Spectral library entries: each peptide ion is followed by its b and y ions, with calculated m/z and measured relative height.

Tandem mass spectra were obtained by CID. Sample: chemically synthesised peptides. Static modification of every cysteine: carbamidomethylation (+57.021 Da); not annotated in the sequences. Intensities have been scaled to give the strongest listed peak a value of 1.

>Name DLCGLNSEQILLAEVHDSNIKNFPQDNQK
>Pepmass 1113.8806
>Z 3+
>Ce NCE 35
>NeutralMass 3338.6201
Mass,intensity,label
389.149,0.071,b3
446.170,0.071,b4
504.241,0.020,y4
559.254,0.071,b5
559.783,0.040,y9^2
616.325,0.020,y10^2
632.300,0.010,y5
673.297,0.050,b6
716.863,0.121,y12^2
729.353,0.202,y6
760.329,0.040,b7
774.376,0.061,y13^2
842.906,0.071,y14^2
876.421,0.091,y7
889.372,0.030,b8
892.440,0.050,y15^2
896.949,0.030,b16^2
954.462,0.030,b17^2
956.961,0.242,y16^2
990.464,0.101,y8
992.480,0.374,y17^2
997.978,0.040,b18^2
1017.431,0.030,b9
1049.022,0.434,y18^2
1055.000,0.030,b19^2
1105.564,0.111,y19^2
1118.559,0.030,y9
1130.515,0.040,b10
1162.106,0.182,y20^2
1175.589,0.010,b21^2
1226.135,0.212,y21^2
1231.643,0.020,y10
1232.610,0.050,b22^2
1243.599,0.061,b11
1290.656,0.273,y22^2
1306.145,0.020,b23^2
1334.172,0.505,y23^2
1345.686,0.020,y11
1354.671,0.020,b24^2
1356.683,0.050,b12
1391.194,1.000,y24^2
1418.700,0.040,b25^2
1427.720,0.040,b13
1432.718,0.091,y12
1447.736,0.212,y25^2
1476.246,0.656,y26^2
1547.745,0.061,y13
1556.262,0.040,y27^2
1556.762,0.141,b14
1597.265,0.030,b28^2
1655.831,0.010,b15
1684.804,0.020,y14
1783.872,0.020,y15
1792.890,0.020,b16
1907.917,0.020,b17
//

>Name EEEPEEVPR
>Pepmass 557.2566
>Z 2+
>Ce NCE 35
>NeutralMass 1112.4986
Mass,intensity,label
175.119,0.030,y1
259.092,0.050,b2
272.172,0.570,y2
363.693,1.000,y6^2
371.240,0.590,y3
388.135,0.090,b3
428.214,0.070,y7^2
485.188,0.020,b4
500.283,0.130,y4
629.325,0.050,y5
726.378,0.620,y6
743.273,0.020,b6
842.341,0.050,b7
855.421,0.100,y7
//

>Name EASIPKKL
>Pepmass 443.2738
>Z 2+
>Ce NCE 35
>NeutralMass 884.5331
Mass,intensity,label
132.102,0.050,y1
201.087,0.090,b2
243.176,0.040,y4^2
260.197,0.170,y2
288.119,0.050,b3
299.718,0.020,y5^2
343.234,0.130,y6^2
377.727,0.390,b7^2
378.753,0.280,y7^2
388.292,0.040,y3
401.203,0.060,b4
485.345,1.000,y4
598.429,0.090,y5
626.351,0.030,b6
685.461,0.230,y6
754.446,0.180,b7
756.498,0.020,y7
//

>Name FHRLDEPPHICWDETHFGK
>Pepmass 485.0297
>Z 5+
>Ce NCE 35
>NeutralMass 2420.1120
Mass,intensity,label
147.113,0.042,y1
185.445,0.083,b4^3
204.134,0.062,y2
221.121,0.042,b3^2
240.122,0.042,y6^3
244.634,0.229,y4^2
266.801,0.021,b6^3
277.664,0.042,b4^2
285.135,0.208,b2
295.158,0.625,y5^2
335.177,0.417,b5^2
340.491,0.021,y8^3
351.203,0.646,y3
359.680,0.167,y6^2
377.189,0.208,b9^3
393.834,0.062,y9^3
399.698,0.333,b6^2
414.884,0.125,b10^3
417.193,0.104,y7^2
431.529,0.458,y10^3
441.236,0.250,b3
448.225,0.271,b7^2
468.228,0.354,b11^3
477.215,0.458,y11^3
488.262,0.042,y4
496.751,0.146,b8^2
509.566,0.062,y12^3
510.233,0.229,y8^2
530.254,0.125,b12^3
541.917,0.271,y13^3
554.320,0.083,b4
565.281,1.000,b9^2
568.596,0.500,b13^3
589.309,0.146,y5
590.248,0.354,y9^2
611.611,0.188,b14^3
621.823,0.167,b10^2
623.274,0.042,y15^3
645.293,0.042,b15^3
646.790,0.188,y10^2
660.969,0.042,y16^3
669.347,0.104,b5
690.979,0.062,b16^3
701.838,0.062,b11^2
715.320,0.042,y11^2
718.352,0.062,y6
794.878,0.083,b12^2
798.389,0.083,b6
812.372,0.042,y13^2
833.379,0.062,y7
852.391,0.292,b13^2
895.442,0.021,b7
916.912,0.104,b14^2
1019.458,0.042,y8
//

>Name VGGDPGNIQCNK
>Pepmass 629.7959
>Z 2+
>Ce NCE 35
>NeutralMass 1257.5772
Mass,intensity,label
214.119,0.020,b3
261.156,0.020,y2
329.146,0.400,b4
421.186,0.120,y3
426.198,0.010,b5
465.727,0.720,y8^2
483.220,0.020,b6
523.240,0.040,y9^2
549.245,0.180,y4
551.751,0.050,y10^2
580.262,0.150,y11^2
597.263,0.050,b7
662.329,0.090,y5
710.347,0.150,b8
776.372,0.040,y6
833.393,0.050,y7
838.405,0.080,b9
930.446,1.000,y8
998.436,0.030,b10
1045.473,0.010,y9
1102.495,0.010,y10
1112.479,0.020,b11
1159.516,0.020,y11
//

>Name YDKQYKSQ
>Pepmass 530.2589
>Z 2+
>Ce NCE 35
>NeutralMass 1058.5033
Mass,intensity,label
234.108,0.300,y2
279.098,0.100,b2
327.166,0.044,y5^2
362.203,0.211,y3
391.214,1.000,y6^2
407.193,0.122,b3
413.708,0.044,b6^2
448.727,0.267,y7^2
457.224,0.233,b7^2
525.267,0.067,y4
535.251,0.156,b4
653.325,0.467,y5
698.314,0.233,b5
781.420,0.189,y6
826.409,0.322,b6
896.447,0.078,y7
913.441,0.144,b7
//

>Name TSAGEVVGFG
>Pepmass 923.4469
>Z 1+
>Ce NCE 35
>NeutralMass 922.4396
Mass,intensity,label
379.198,0.010,y4
446.188,0.010,b5
478.266,0.030,y5
545.257,0.160,b6
644.325,0.390,b7
664.330,0.030,y7
701.346,0.170,b8
735.367,0.070,y8
848.415,1.000,b9
//